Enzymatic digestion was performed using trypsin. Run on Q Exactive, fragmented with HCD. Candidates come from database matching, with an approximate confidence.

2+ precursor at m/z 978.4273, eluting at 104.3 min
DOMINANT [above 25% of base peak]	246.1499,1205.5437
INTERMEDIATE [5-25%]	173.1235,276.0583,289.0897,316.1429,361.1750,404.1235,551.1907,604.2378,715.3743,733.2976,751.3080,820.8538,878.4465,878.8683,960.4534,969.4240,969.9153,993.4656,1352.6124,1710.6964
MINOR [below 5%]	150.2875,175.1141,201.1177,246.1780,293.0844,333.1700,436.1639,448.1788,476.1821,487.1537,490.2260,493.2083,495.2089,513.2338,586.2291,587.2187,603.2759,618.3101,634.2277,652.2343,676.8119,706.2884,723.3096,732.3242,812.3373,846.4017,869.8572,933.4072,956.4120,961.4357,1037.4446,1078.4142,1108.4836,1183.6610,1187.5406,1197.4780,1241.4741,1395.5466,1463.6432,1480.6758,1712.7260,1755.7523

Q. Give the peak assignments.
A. 404.1235 internal-DC[Carbamidomethyl]Q, 436.1639 internal-C[Carbamidomethyl]QF, 476.1821 b4+, 490.2260 y4+, 551.1907 internal-DC[Carbamidomethyl]QF, 586.2291 b5-H2O+, 587.2187 b5-NH3+, 603.2759 y10++, 604.2378 b5+, 676.8119 y11++, 715.3743 y6+, 723.3096 a6+, 732.3242 y12-NH3++, 733.2976 b6-H2O+, 751.3080 b6+, 812.3373 y13-NH3++, 820.8538 y13++, 869.8572 y14-NH3++, 969.4240 precursor-H2O++, 969.9153 precursor-NH3++, 993.4656 y8+, 1078.4142 b9+, 1108.4836 y9+, 1187.5406 y10-H2O+, 1205.5437 y10+, 1241.4741 b10+, 1352.6124 y11+, 1463.6432 y12-NH3+, 1480.6758 y12+, 1710.6964 b14+

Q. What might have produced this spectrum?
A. TVDC[Carbamidomethyl]QFPDDYPKEDAR
Est. probability: 99%

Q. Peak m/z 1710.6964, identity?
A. The m/z 1710.6964 peak is b14+, meaning the first 14 residues (TVDCQFPDDYPKED), charge 1+.

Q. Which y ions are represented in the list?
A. y4, y6, y8, y9, y10, y11, y12 and y13.

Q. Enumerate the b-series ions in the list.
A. b4, b5, b6, b9, b10 and b14.